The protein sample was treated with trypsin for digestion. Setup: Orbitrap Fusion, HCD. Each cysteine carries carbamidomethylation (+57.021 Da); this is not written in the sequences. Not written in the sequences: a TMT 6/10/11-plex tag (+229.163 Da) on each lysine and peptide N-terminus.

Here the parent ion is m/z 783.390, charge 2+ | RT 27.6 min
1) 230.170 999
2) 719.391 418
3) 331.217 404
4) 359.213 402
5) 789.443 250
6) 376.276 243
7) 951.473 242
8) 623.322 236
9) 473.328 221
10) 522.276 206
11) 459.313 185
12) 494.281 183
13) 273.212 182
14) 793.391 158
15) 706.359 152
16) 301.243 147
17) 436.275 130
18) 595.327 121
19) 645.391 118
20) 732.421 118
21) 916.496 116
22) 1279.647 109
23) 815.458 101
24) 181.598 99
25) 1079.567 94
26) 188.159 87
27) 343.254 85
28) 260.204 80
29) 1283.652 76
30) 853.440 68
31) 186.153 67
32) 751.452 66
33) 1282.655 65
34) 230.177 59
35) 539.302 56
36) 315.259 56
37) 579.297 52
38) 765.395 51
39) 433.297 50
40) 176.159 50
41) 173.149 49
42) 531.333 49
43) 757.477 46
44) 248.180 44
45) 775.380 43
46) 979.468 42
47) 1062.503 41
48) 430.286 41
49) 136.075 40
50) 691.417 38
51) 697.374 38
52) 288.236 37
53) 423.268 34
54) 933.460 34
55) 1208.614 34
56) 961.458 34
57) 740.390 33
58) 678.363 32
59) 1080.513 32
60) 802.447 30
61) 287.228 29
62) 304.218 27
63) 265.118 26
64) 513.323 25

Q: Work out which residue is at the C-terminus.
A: K (lysine).

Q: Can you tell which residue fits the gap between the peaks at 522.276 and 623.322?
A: The distance between the peaks is 101.046, which fits the residue mass of threonine (T), 101.048.

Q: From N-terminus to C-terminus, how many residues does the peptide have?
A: The peptide is 8 residues long.

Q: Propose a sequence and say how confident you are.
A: EYTM[Oxidation]SWM[Oxidation]K
Confidence: 90%
Could also be: n/a

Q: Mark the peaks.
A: 136.075 = immonium Y, 230.170 = cleaved tag, 331.217 = a1, 359.213 = b1, 376.276 = y1, 459.313 = y2-CH4SO, 494.281 = a2, 522.276 = b2, 595.327 = a3, 623.322 = b3, 645.391 = y3-CH4SO, 706.359 = b4-CH4SO, 732.421 = y4-CH4SO, 793.391 = b5-CH4SO, 979.468 = b6-CH4SO

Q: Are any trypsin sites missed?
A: None.

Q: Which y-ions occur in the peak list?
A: y1.

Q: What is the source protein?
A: NAD-dependent protein deacetylase sirtuin-2 (Sirt2, Q5RJQ4), residues 166 to 173.